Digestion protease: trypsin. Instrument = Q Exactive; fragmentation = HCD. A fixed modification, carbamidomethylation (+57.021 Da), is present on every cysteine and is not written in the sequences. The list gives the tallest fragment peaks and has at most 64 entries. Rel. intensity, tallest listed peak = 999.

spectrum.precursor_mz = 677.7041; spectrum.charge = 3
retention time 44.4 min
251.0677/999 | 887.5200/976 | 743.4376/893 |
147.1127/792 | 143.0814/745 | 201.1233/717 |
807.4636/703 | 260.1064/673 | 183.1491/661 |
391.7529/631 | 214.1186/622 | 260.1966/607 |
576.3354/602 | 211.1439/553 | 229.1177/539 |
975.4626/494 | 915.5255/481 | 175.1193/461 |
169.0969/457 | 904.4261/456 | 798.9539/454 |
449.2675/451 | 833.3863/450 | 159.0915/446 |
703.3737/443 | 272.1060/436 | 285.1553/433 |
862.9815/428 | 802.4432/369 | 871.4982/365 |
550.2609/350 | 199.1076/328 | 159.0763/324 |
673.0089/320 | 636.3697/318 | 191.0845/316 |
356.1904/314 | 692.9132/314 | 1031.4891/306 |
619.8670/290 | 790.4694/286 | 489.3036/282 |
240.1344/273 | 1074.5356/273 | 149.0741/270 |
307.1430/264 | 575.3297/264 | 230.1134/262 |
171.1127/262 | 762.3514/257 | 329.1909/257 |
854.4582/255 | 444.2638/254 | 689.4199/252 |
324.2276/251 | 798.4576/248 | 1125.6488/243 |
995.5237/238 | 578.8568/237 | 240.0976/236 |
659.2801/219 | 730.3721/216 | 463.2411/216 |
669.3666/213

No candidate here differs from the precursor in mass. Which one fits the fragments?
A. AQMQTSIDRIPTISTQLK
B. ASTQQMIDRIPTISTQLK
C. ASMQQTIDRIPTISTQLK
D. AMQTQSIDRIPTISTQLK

(C)
How many b and y ions match? 12 for A, 13 for B, 16 for C and 12 for D.

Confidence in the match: firm
Fragment ions:
y8 887.52
y13^2 743.44
y1 147.11
y14^2 807.46
y2 260.20
y5 576.34
y14-NH3^2 798.95
b3-H2O 272.11
y15-NH3^2 862.98
y15^2 871.50
b2 159.08
y11^2 636.37
y12^2 692.91
b9 1031.49
y7 790.47
y4 489.30
y8^2 444.26
y6 689.42
y14-H2O^2 798.46
y10^2 578.86